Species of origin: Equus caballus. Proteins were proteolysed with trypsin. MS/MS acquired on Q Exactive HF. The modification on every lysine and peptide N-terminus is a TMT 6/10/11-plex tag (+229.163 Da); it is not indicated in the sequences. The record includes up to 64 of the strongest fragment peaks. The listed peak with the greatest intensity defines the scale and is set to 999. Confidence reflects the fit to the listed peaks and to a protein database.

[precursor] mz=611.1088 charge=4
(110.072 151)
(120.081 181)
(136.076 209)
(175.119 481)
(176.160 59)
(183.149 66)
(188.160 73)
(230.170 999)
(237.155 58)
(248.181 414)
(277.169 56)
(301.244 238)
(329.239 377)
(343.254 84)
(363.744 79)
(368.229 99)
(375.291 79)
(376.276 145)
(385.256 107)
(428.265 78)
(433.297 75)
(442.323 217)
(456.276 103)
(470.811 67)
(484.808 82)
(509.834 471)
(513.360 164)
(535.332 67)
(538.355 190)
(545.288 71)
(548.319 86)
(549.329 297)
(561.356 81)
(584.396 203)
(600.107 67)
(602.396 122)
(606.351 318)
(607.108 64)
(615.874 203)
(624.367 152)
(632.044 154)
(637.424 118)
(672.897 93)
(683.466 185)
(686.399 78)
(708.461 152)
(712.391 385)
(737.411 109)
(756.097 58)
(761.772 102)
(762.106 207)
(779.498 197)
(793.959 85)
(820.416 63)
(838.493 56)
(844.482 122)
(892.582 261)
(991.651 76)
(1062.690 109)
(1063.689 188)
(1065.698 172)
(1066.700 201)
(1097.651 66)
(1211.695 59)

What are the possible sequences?
SRPAITLENPDIKYPLR, confident, 99%

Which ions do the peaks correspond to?
230.170 → whole tag
175.119 → y_1
509.834 → y_6 2+
712.391 → b_11 2+
606.351 → b_9 2+
549.329 → b_8 2+
136.076 → immonium Y
615.874 → y_8 2+
632.044 → b_13 3+
624.367 → b_4-NH3
844.482 → y_12 2+
737.411 → y_10 2+
385.256 → y_3
456.276 → b_2-NH3
368.229 → y_3-NH3
672.897 → y_9 2+
548.319 → y_4
793.959 → y_11 2+
484.808 → b_7 2+
686.399 → b_14 3+
428.265 → b_6 2+
1097.651 → b_8
1211.695 → b_9
237.155 → b_2 2+
277.169 → b_3-NH3 2+
838.493 → b_6-NH3

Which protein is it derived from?
NADH-cytochrome b5 reductase (CYB5R3, A0A9L0SKQ3), residues 38 to 54.

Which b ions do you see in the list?
b2, b6, b7, b8, b9, b11, b13 and b14.

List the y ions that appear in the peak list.
y1, y3, y4, y6, y8, y9, y10, y11 and y12.